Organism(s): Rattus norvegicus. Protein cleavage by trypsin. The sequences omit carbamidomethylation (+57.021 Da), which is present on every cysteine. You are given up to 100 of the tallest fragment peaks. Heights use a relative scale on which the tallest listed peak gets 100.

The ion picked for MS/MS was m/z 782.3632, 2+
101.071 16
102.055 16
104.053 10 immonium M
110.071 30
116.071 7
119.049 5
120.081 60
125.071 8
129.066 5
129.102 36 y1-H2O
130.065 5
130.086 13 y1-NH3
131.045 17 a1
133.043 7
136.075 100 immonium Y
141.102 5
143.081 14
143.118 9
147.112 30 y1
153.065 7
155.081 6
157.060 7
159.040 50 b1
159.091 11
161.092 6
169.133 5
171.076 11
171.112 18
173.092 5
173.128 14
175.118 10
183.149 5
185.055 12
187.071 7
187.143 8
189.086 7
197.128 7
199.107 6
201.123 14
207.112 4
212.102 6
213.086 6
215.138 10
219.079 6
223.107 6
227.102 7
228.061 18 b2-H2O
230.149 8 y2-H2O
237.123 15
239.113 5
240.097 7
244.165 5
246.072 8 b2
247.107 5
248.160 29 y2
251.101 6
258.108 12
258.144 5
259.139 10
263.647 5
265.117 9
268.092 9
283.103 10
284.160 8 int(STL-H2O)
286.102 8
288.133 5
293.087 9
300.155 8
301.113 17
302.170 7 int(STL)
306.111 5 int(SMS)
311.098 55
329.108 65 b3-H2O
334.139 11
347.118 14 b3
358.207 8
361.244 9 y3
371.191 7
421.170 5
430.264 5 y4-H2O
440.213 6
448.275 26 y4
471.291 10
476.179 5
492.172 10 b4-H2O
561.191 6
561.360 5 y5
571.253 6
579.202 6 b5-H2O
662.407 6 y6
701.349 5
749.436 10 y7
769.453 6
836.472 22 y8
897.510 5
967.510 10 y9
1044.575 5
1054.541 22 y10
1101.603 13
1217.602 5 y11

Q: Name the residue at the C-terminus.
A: Lysine, symbol K.

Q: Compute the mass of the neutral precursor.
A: Applying (m/z − 1.00728) × 2 yields 1562.712 Da.

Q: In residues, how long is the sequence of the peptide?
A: The peptide is 14 residues long.

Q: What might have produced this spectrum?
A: (+43.01)-DSTYSMSSTLSLTK (prob. 0.90)